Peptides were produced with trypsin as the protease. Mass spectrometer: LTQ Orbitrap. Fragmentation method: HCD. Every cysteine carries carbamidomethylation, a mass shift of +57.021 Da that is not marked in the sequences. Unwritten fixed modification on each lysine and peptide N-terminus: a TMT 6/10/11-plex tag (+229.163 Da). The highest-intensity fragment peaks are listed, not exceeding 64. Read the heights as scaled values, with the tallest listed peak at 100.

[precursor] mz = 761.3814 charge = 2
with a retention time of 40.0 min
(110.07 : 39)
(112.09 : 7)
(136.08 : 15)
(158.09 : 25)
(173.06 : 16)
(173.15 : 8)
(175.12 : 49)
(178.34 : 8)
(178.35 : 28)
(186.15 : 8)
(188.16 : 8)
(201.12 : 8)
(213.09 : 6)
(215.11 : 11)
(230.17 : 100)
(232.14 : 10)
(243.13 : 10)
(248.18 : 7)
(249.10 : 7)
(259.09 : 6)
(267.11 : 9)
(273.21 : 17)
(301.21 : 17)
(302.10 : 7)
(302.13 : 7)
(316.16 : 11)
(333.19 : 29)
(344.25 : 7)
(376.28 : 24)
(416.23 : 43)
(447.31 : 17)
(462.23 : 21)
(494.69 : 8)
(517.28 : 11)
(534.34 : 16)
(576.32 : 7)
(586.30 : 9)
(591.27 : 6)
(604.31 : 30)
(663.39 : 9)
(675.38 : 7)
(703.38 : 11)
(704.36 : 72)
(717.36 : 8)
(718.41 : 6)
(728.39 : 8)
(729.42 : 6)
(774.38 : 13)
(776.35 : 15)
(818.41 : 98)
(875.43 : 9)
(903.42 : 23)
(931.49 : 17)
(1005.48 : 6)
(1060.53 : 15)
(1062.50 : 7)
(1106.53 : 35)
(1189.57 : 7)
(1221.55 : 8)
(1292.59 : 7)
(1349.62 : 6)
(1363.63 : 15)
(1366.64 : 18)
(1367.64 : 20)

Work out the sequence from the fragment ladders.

The precursor ion (m/z 761.3814, charge 2+) has a neutral mass of 1520.748 Da.

The y series is read from the C-terminus and starts from water plus a proton (19.018):
y1 175.12: +156.10 = R
y2 232.14: +57.02 = G
y3 333.19: +101.05 = T
y4 462.23: +129.04 = E
y5 591.27: +129.04 = E
y6 704.36: +113.09 = L/I
y? 1005.48: +301.12 = tentatively D + W, order unknown
y? 1106.53: +101.05 = T
y? 1221.55: +115.02 = D
The last y ion falls 300.21 short of MH+, which corresponds to A with the terminal +229.16

Reading the b ions from the N-terminus, with a proton (1.007) as the start:
b1 301.21: +300.20 = A with the terminal +229.16
b2 416.23: +115.02 = D
b3 517.28: +101.05 = T
b4 604.31: +87.03 = S
b5 703.38: +99.07 = V
b6 818.41: +115.03 = D
b7 931.49: +113.08 = L/I
b8 1060.53: +129.04 = E
b9 1189.57: +129.04 = E
(MH+ - H2O) less the final b ion: 314.17 = residues left unassigned

The matched peptide is ADTSVDLEETGR, calculated mass 1520.752 Da. The masses do not tell L from I, so that choice is not read from the ladders.

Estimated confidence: very high
Explained peaks: 112.09 is R-NH3 immonium, 158.09 is y(1)-NH3, 175.12 is y(1), 215.11 is y(2)-NH3, 230.17 is tag ion, 232.14 is y(2), 243.13 is int(LE), 259.09 is int(EE), 273.21 is a(1), 301.21 is b(1), 302.13 is int(SVD), 316.16 is y(3)-NH3, 333.19 is y(3), 416.23 is b(2), 462.23 is y(4), 517.28 is b(3), 576.32 is a(4), 586.30 is b(4)-H2O, 591.27 is y(5), 604.31 is b(4), 675.38 is a(5), 703.38 is b(5), 704.36 is y(6), 818.41 is b(6), 931.49 is b(7), 1005.48 is y(9), 1060.53 is b(8), 1106.53 is y(10), 1189.57 is b(9), 1221.55 is y(11)